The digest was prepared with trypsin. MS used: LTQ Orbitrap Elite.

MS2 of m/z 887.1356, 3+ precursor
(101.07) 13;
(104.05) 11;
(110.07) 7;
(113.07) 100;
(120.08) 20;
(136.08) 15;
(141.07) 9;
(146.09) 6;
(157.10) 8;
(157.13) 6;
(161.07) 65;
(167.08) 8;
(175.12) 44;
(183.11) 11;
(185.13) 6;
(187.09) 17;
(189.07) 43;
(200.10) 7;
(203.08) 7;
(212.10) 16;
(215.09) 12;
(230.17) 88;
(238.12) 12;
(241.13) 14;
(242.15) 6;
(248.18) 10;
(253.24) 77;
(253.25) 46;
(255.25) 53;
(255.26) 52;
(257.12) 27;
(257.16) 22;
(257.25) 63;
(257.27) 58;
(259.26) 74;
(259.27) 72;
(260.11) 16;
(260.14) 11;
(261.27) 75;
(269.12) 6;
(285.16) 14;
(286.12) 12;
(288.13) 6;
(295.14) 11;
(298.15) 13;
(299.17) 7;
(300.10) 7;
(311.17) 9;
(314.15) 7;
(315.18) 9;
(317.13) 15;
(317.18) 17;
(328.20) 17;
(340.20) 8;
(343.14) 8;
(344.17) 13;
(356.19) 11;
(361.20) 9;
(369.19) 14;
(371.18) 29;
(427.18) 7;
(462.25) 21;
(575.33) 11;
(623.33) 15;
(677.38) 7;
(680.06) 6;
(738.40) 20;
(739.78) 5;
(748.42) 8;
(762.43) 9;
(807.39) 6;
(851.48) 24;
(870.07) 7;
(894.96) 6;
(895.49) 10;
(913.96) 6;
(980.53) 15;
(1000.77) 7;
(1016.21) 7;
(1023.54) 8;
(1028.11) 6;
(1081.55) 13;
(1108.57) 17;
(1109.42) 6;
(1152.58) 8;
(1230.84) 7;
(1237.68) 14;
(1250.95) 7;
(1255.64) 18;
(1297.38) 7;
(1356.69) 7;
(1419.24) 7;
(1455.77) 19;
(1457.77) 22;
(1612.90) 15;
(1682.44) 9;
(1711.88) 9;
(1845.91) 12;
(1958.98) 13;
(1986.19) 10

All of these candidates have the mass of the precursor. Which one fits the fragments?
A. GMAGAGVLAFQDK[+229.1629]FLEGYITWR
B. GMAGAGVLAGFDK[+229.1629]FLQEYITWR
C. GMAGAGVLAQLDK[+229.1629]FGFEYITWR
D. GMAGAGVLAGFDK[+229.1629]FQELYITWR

D - GMAGAGVLAGFDK[+229.1629]FQELYITWR.

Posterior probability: 99%
Assigned peaks: 101.07 (immonium Q) | 104.05 (immonium M) | 120.08 (immonium F) | 136.08 (immonium Y) | 161.07 (a2) | 175.12 (y1) | 189.07 (b2) | 200.10 (internal AGA) | 230.17 (cleaved tag) | 242.15 (internal LAG) | 257.12 (internal AGAG) | 260.11 (b3) | 285.16 (internal GAGV) | 317.13 (b4) | 344.17 (y2-NH3) | 361.20 (y2) | 427.18 (b6-H2O) | 462.25 (y3) | 575.33 (y4) | 738.40 (y5) | 748.42 (internal DK[+229.1629]FQ) | 762.43 (internal K[+229.1629]FQE) | 851.48 (y6) | 980.53 (y7) | 1108.57 (y8) | 1255.64 (y9) | 1612.90 (y10)